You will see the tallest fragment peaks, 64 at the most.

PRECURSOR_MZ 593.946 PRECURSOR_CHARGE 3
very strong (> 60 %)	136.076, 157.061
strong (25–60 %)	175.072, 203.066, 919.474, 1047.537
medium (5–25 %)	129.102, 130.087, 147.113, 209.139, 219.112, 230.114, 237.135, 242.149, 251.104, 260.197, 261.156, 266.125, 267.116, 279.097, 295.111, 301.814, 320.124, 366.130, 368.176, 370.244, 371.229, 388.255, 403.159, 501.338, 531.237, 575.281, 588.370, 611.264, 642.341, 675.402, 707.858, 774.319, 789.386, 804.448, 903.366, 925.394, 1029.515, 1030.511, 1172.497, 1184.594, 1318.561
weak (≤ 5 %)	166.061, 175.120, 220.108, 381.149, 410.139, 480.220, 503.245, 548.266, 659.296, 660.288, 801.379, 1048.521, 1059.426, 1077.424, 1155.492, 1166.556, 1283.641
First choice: SDYMVHQDESSLQIK (99%)
Modifications: none; Chemical formula: C75H118N20O28S; Share of listed intensity explained: 73%; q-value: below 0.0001; Source protein: Glutathione synthetase (SMACR_05364, A0A8S8ZJJ5); Location: 133-147; Protein's organism: Sordaria macrospora; Order not shown by the fragments: S1-D2
Ion assignments: 129.102 [y1-H2O], 130.087 [y1-NH3], 136.076 [immonium Y], 147.113 [y1], 175.072 [a2], 203.066 [b2], 209.139 [int(VH-CO)], 237.135 [int(VH)], 242.149 [int(LQ)], 251.104 [int(DY-CO)], 260.197 [y2], 266.125 [int(HQ)], 267.116 [int(YM-CO)], 279.097 [int(DY)], 295.111 [int(YM)], 366.130 [b3], 368.176 [int(MVH)], 370.244 [y3-H2O], 371.229 [y3-NH3], 381.149 [int(HQD)], 388.255 [y3], 410.139 [int(DYM)], 480.220 [int(VHQD)], 501.338 [y4], 531.237 [int(YMVH)], 588.370 [y5], 642.341 [y11++], 675.402 [y6], 707.858 [y12++], 789.386 [y13++], 804.448 [y7], 919.474 [y8], 1029.515 [y9-H2O], 1030.511 [y9-NH3], 1047.537 [y9], 1184.594 [y10]

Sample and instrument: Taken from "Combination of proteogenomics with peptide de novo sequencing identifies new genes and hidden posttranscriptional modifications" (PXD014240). The sample comes from Sordaria macrospora. Recorded for this sample: strain: R19027 (wild type); genotype: wild type; genome: PRJNA391581; material: mycelium; time: 7 days; medium: BMM liquid medium; method: trypsin digestion, pH 8. enzyme=trypsin.